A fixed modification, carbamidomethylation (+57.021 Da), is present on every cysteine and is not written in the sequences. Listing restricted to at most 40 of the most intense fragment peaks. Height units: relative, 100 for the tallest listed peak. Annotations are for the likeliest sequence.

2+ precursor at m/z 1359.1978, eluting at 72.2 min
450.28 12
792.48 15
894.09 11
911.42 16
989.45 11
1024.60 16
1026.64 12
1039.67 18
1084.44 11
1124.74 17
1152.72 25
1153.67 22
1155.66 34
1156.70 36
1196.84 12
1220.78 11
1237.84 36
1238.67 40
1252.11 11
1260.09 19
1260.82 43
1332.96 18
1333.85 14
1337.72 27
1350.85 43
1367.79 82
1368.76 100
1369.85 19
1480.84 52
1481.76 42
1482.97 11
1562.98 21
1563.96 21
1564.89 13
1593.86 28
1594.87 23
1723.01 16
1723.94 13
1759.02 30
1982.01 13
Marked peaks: 1367.79 [y12]; 1480.84 [y13]; 1481.76 [y13 iso1]; 1237.84 [b11]; 1155.66 [y10]; 1593.86 [y14]; 1594.87 [y14 iso1]; 1562.98 [b14]; 1563.96 [b14 iso1]; 1332.96 [b12-18]; 1124.74 [b10]; 1723.01 [y15]; 792.48 [y7]; 1982.01 [y17]; 1723.94 [y15 iso1]; 450.28 [y4]; 1220.78 [b11-17]
Hits:
1) TPKPLAQMQEILPDAYEQLTATMK (high, 90%)
PTMs: none; Chemical formula: C120H197N29O38S2; Theoretical neutral mass: 2716.3816 Da; Matched intensity: 45%; Bond coverage: 8 of 23; Precursor neutral mass: 2716.381 Da; Order not shown by the fragments: T1-Q7, M8-Q9, P13-D14, A15-E17, Q18-T20, A21-K24

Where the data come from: Sample species: Cutibacterium granulosum DSM 20700. For digestion, trypsin was used. Instrument used: Orbitrap Fusion Lumos. Fragmentation used: CID. MS2 resolution: low (0.5 m/z tolerance).